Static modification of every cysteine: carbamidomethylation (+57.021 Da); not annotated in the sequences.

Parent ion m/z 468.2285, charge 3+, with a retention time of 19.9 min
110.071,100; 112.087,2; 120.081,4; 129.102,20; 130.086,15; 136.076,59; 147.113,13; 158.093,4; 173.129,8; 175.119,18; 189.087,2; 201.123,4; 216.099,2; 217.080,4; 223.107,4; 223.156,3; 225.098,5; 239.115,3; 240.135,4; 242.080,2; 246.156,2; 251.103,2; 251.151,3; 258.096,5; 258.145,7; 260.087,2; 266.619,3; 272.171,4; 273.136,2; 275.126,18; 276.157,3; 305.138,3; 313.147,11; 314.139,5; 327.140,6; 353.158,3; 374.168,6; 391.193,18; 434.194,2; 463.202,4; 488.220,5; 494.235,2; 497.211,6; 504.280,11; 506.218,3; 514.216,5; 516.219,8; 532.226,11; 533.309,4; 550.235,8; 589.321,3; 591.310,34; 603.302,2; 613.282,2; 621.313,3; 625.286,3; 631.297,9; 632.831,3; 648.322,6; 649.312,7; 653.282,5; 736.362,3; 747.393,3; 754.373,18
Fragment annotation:
110.07,immonium H
112.09,immonium R-NH3
136.08,immonium Y
158.09,y_1-NH3
173.13,int. SI-CO
175.12,y_1
189.09,int. TS
201.12,int. SI
217.08,int. SE
223.11,int. YS-CO
239.12,int. HT
251.10,int. YS
266.62,b_5-H2O^2
275.13,b_2
374.17,y_3-NH3
391.19,y_3
463.20,b_4
504.28,y_4
532.23,b_5-H2O
550.24,b_5
591.31,y_5
631.30,b_6-H2O
736.36,y_6-H2O
754.37,y_6
Candidates:
1. HHTSSVYSISER, confident
Chemical formula: C59H91N19O21 | Share of listed intensity explained: 64% | Cleavages seen: 8 of 11 | Species: Homo sapiens | Precursor neutral mass: 1401.664 Da | Stretches of unproven order: T3-S4, S10-E11
Looks chimeric with: HSQYHVDGSLEK (3+), giving y_1 147.11, b_2 225.10, y_2 276.16, b_3 353.16, b_4 516.22, y_6 648.32, b_5 653.28, y_7 747.39

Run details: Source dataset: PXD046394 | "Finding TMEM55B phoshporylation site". Sample from Homo sapiens. Recorded for this sample: strain: U2OS; material: cells; genotype: TMEM55B wild type-GFP expression (adenovirus); treatment: sodium arsenite; dose: 300 µM; time: 2 h; extract: GFP pull-down, gel band, chymotrypsin digest. Measured on Orbitrap Fusion Lumos (HCD).